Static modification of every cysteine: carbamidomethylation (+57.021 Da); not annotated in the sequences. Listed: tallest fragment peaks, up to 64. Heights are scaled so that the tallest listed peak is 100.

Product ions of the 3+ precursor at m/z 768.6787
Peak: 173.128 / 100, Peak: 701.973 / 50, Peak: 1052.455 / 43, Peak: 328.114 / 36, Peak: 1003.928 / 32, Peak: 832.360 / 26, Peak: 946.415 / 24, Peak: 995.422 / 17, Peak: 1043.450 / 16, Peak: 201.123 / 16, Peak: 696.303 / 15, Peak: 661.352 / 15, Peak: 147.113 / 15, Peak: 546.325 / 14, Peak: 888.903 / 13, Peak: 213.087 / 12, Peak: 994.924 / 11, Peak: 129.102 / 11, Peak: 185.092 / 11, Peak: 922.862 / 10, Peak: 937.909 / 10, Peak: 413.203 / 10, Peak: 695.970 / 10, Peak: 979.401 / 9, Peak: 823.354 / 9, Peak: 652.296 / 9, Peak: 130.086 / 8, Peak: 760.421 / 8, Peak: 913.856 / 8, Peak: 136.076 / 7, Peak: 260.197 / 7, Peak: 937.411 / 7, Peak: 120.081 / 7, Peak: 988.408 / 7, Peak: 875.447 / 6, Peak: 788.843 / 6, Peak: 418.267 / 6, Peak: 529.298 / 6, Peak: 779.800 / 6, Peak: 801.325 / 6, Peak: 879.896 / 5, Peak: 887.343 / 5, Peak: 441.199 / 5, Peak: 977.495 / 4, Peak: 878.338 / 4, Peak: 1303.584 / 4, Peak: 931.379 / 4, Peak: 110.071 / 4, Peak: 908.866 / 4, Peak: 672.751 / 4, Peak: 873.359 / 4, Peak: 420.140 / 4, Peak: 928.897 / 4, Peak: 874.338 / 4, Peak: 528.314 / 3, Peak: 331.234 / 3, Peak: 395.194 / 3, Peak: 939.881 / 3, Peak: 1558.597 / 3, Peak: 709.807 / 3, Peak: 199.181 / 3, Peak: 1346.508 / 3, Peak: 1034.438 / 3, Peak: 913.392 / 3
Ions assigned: none
Best hit: no confident match
Observed mass: 2303.014 Da

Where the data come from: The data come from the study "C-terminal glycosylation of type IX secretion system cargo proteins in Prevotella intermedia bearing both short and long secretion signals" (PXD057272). Taxon: Prevotella intermedia ATCC 25611 = DSM 20706. Conditions of this sample: strain: ATCC 25611; medium: brain-heart infusion and tryptic soy broth with hemin, vitamin K and cysteine; time: 24 h growth. Protease used: trypsin. The experiment used Orbitrap Fusion Lumos as its mass spectrometer.